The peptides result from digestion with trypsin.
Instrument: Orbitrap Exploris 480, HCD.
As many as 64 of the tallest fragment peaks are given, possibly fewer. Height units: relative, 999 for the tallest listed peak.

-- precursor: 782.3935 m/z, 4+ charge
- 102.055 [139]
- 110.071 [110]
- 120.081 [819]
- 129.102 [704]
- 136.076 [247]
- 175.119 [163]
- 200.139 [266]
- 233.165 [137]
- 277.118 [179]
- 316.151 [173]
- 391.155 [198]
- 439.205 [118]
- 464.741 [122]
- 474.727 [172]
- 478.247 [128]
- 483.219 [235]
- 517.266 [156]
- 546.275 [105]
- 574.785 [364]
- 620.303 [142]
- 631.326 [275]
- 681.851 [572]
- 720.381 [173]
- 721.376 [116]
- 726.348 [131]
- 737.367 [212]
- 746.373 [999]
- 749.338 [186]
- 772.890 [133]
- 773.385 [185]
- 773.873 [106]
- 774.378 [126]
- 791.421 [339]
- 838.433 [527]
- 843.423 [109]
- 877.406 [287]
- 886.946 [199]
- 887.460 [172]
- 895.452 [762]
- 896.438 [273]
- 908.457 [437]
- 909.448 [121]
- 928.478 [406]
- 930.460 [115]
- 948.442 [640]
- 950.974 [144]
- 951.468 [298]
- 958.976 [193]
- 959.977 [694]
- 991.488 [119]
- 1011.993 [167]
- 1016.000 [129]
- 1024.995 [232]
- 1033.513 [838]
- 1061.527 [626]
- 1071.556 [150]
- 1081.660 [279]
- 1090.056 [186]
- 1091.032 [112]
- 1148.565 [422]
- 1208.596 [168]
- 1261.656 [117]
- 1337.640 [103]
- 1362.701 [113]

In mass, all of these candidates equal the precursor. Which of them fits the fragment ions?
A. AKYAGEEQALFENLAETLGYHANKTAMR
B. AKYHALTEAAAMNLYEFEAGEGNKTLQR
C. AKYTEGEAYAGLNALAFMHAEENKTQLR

A fits best. How many b and y ions does each candidate match? 29 for A, 2 for B and 3 for C.

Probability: 0.90
Peak assignments: 102.055 (imm E); 110.071 (imm H); 120.081 (imm F); 136.076 (imm Y); 175.119 (y1); 200.139 (b2); 277.118 (FE internal); 439.205 (b8++); 464.741 (y8++); 474.727 (b9++); 478.247 (y4); 546.275 (y9++); 574.785 (y10++); 620.303 (b6); 631.326 (y11++); 681.851 (y12++); 720.381 (y6); 726.348 (b13++); 737.367 (y13-H2O++); 746.373 (y13++); 772.890 (y14-H2O++); 773.385 (y14-NH3++); 773.873 (b14-H2O++); 774.378 (b14-H2O++ isotope); 791.421 (y7); 838.433 (y15++); 877.406 (b8); 886.946 (y16-NH3++); 895.452 (y16++); 928.478 (y8); 948.442 (b9); 950.974 (y17-H2O++); 951.468 (y17-NH3++); 959.977 (y17++); 1024.995 (y18-NH3++); 1033.513 (y18++); 1061.527 (b10); 1090.056 (y19++); 1091.032 (b20-H2O++); 1148.565 (y10); 1208.596 (b11); 1261.656 (y11); 1337.640 (b12); 1362.701 (y12)